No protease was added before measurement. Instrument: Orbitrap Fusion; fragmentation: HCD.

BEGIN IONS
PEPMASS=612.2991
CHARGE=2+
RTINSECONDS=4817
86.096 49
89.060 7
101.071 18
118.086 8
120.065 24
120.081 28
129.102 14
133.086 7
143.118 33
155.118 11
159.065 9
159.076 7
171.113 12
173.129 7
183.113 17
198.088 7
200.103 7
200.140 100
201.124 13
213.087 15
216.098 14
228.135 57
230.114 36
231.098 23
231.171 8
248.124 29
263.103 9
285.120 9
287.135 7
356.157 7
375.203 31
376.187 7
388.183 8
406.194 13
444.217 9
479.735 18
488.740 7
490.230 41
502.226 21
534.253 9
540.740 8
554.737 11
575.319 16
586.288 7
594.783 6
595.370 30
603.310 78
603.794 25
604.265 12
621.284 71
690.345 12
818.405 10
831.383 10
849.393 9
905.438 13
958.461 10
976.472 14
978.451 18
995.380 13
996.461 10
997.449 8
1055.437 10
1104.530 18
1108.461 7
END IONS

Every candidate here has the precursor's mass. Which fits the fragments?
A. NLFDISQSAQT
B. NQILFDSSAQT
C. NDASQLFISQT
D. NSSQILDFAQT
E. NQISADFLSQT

A, which is NLFDISQSAQT.

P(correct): 99%
Matched peaks: 86.10 (L/I immonium) | 101.07 (Q immonium) | 120.07 (y1+) | 120.08 (F immonium) | 159.08 (internal SA) | 173.13 (internal IS-CO) | 183.11 (internal IS-H2O) | 198.09 (internal SQ-H2O) | 200.10 (internal AQ) | 200.14 (a2+) | 201.12 (internal IS) | 216.10 (internal SQ) | 228.14 (b2+) | 230.11 (y2-H2O+) | 231.10 (y2-NH3+) | 248.12 (y2+) | 263.10 (internal FD) | 287.14 (internal QSA) | 375.20 (b3+) | 376.19 (internal LFD) | 388.18 (y4-H2O+) | 406.19 (y4+) | 490.23 (b4+) | 534.25 (y5+) | 575.32 (a5+) | 586.29 (b5-NH3+) | 603.31 (b5+) | 621.28 (y6+) | 690.35 (b6+) | 818.41 (b7+) | 831.38 (y8-H2O+) | 849.39 (y8+) | 905.44 (b8+) | 958.46 (b9-H2O+) | 976.47 (b9+) | 978.45 (y9-H2O+) | 996.46 (y9+) | 1104.53 (b10+)